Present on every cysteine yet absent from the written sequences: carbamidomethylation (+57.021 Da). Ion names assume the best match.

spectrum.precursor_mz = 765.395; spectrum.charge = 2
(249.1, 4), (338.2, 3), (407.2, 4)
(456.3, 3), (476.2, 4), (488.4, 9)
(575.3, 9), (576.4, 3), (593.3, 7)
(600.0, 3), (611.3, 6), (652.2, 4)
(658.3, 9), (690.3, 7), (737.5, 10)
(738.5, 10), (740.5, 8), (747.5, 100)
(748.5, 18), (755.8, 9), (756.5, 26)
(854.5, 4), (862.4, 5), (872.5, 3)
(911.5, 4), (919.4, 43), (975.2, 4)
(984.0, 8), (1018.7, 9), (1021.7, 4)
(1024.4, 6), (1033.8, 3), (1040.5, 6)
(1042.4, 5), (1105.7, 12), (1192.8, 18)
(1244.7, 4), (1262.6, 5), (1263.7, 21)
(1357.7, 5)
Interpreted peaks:
488.4	y4
658.3	y6
919.4	y8
1018.7	y9
1105.7	y10
1192.8	y11
1263.7	y12
338.2	b3
611.3	b6
872.5	b8
1042.4	b10
1262.6	b12
249.1	b2-H2O
407.2	b4-H2O
593.3	b6-H2O
740.5	b7-H2O
854.5	b8-H2O
911.5	b9-H2O
1024.4	b10-H2O
1244.7	b12-H2O
1357.7	b13-H2O
756.5	parent-H2O^2
Proposed peptide: EHASSVFNGIGYIK[Label:13C(6)15N(2)] 0.99
PTMs: a heavy SILAC label on K14
Formula: C63[13C]6H104N16[15N]2O21
Intensity explained: 51%
Organism: Staphylococcus aureus
Precursor neutral mass: 1528.775 Da
Order not shown by the fragments: E1-H2, F7-N8, G9-I10, G11-Y12, I13-K14

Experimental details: organism=Staphylococcus aureus subsp. aureus str. Newman. Protease used: trypsin. Expect fragment mass errors of up to 0.5 m/z.